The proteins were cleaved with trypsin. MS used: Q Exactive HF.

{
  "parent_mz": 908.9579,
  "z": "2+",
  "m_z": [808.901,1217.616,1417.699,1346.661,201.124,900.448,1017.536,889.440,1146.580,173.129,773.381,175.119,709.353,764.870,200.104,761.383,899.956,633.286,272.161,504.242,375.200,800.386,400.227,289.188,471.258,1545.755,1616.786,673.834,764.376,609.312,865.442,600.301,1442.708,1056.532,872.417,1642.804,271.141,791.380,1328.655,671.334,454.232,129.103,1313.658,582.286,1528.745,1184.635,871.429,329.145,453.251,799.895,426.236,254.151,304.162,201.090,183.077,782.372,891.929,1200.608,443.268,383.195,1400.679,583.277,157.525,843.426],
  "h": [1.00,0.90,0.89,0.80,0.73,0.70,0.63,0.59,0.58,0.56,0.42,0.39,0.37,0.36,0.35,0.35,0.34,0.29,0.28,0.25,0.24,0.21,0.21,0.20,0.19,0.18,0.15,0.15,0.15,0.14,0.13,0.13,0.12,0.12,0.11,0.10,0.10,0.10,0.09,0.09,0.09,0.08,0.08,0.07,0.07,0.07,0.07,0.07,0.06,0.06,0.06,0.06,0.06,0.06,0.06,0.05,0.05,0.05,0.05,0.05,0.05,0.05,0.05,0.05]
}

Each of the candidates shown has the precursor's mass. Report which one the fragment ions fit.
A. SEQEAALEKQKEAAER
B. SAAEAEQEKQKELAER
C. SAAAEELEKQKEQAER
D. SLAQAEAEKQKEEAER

Which one? D, SLAQAEAEKQKEEAER. The b and y ion matches total 6 for A, 7 for B, 6 for C and 30 for D.

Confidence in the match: 0.99
Fragment ions:
173.129	a2
175.119	y1
183.077	int AE-H2O
200.104	int AQ
201.090	int AE
201.124	b2
254.151	b3-H2O
271.141	int AQA
272.161	b3
304.162	y2
329.145	int QAE
375.200	y3
383.195	b4-NH3
453.251	b5-H2O
454.232	b5-NH3
471.258	b5
504.242	y4
582.286	b6-H2O
583.277	b6-NH3
600.301	b6
609.312	y10++
633.286	y5
671.334	b7
673.834	y11++
709.353	y12++
761.383	y6
764.376	y13-H2O++
764.870	y13-NH3++
773.381	y13++
782.372	b8-H2O
799.895	y14-H2O++
800.386	b8
808.901	y14++
865.442	y15++
871.429	y7-H2O
872.417	y7-NH3
889.440	y7
899.956	precursor-H2O++
900.448	precursor-NH3++
1017.536	y8
1056.532	b10
1146.580	y9
1184.635	b11
1217.616	y10
1328.655	y11-H2O
1346.661	y11
1400.679	y12-NH3
1417.699	y12
1442.708	b13
1545.755	y13
1616.786	y14
1642.804	b15